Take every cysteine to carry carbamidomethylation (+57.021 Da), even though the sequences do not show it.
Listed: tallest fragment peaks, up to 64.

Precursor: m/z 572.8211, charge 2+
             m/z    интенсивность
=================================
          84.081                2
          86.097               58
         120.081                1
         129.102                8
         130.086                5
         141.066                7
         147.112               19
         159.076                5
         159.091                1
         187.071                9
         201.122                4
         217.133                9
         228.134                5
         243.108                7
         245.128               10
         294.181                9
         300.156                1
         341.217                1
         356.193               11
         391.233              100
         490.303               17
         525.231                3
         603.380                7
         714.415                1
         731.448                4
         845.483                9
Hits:
  ADLNQLVPFK | 99%
Modified residues: none
Molecular formula: C53H85N13O15
Monoisotopic mass: 1143.6288 Da
Mass error: -1.0 ppm
Share of listed intensity explained: 96%
Bond coverage: 8 of 9
From protein: Ribonucleoside-diphosphate reductase subunit beta (nrdB, Q88NN0)
Location: 93-102
Species: Pseudomonas putida
Identified fragments: 84.081 imm. K-NH3 | 86.097 imm. L/I | 120.081 imm. F | 129.102 y1-H2O | 130.086 y1-NH3 | 147.112 y1 | 159.076 a2 | 187.071 b2 | 217.133 internal PF-CO | 228.134 internal LN | 243.108 internal NQ | 245.128 internal PF | 294.181 y2 | 300.156 b3 | 341.217 internal QLV | 356.193 internal LNQ | 391.233 y3 | 490.303 y4 | 525.231 b5-NH3 | 603.380 y5 | 714.415 y6-NH3 | 731.448 y6 | 845.483 y7

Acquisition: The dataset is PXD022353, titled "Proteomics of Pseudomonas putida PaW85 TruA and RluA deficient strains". Taxon: Pseudomonas putida KT2440. Sample details: strain: PaW85 (KT2440 isogenic); material: whole cells; genotype: wild type; medium: M9 glucose + casamino acids; time: mid-log phase. Proteins were subjected to digestion with trypsin. Note that the instrument was LTQ Orbitrap XL.